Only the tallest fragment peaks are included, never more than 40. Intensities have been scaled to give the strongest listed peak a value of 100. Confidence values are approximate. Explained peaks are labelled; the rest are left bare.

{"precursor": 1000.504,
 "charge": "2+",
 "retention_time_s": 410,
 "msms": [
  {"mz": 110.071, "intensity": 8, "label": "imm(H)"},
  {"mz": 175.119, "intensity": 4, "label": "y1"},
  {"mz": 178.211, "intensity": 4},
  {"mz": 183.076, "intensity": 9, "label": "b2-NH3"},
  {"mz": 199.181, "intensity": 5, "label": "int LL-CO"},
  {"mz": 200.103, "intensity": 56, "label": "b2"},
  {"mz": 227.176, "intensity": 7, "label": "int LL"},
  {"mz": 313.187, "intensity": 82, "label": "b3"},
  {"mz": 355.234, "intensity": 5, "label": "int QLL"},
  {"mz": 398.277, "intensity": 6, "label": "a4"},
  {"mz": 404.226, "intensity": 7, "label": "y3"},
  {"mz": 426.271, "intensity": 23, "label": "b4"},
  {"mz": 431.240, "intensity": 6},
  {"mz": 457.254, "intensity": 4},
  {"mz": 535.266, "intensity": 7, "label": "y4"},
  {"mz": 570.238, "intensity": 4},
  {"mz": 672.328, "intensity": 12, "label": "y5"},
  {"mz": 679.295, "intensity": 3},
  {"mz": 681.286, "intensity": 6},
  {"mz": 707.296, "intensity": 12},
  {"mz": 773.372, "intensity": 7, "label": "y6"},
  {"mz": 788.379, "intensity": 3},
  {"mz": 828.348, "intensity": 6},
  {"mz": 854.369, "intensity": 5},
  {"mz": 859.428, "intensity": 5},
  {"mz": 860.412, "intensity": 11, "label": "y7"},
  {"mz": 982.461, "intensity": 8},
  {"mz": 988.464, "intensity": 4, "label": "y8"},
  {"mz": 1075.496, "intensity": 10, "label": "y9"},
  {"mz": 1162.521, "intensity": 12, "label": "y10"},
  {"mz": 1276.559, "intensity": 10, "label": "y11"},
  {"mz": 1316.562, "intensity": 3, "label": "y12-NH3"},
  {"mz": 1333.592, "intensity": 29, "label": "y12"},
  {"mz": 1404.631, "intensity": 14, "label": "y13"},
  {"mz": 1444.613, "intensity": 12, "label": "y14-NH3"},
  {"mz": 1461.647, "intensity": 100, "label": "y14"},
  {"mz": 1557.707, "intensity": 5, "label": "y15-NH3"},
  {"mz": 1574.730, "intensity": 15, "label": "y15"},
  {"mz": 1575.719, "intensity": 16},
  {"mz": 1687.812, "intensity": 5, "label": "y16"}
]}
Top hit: AQLLIGAGNSSQSTHMTQR
Confidence in the match: confident
Theoretical neutral mass: 1998.9905 Da | Share of listed intensity explained: 85% | Backbone bonds with an ion: 16 of 18

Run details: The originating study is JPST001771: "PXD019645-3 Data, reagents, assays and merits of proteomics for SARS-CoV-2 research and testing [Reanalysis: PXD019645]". Cell lysates digested, peptides fractionated into many fractions (possibly stable isotope labelled), analysed by LC-MS/MS on an Orbitrap Fusion Lumos; reanalysed with MaxQuant. Conditions of this sample: material: cells. The digesting enzyme was trypsin. Acquired on Orbitrap Fusion Lumos.